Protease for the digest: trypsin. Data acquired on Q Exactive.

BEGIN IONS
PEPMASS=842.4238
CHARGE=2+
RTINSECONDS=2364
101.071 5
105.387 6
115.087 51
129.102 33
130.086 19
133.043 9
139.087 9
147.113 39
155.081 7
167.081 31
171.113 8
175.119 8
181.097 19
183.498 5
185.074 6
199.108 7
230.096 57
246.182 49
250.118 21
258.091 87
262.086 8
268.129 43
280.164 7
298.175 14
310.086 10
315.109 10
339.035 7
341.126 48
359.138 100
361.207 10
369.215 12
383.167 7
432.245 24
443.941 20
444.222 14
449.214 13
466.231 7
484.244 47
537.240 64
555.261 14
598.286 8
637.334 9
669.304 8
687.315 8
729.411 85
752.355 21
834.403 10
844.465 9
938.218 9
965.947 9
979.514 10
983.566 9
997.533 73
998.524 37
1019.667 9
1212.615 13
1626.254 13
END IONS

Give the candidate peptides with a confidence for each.
  PC[Carbamidomethyl]TLTNPGNPTVADVK | near certain

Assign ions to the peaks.
y1-H2O 129.10, y1-NH3 130.09, immonium C(cam) 133.04, y1 147.11, int. PG 155.08, int. VA 171.11, int. PT-H2O 181.10, int. PT 199.11, a2 230.10, y2 246.18, b2 258.09, int. C[Carbamidomethyl]T 262.09, int. PTV-H2O 280.16, int. PTV 298.18, b3-H2O 341.13, b3 359.14, y3 361.21, int. PTVA 369.22, int. NPGN 383.17, y4 432.25, b5-H2O 555.26, b6-H2O 669.30, b6 687.32, y7 729.41, y10-H2O 979.51, y10 997.53, y12 1212.62

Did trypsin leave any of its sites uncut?
None.

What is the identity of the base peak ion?
The annotation at m/z 359.138 is b3, which stands for the first 3 residues (PCT), charge 1+.

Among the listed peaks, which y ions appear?
y1, y2, y3, y4, y7, y10 and y12.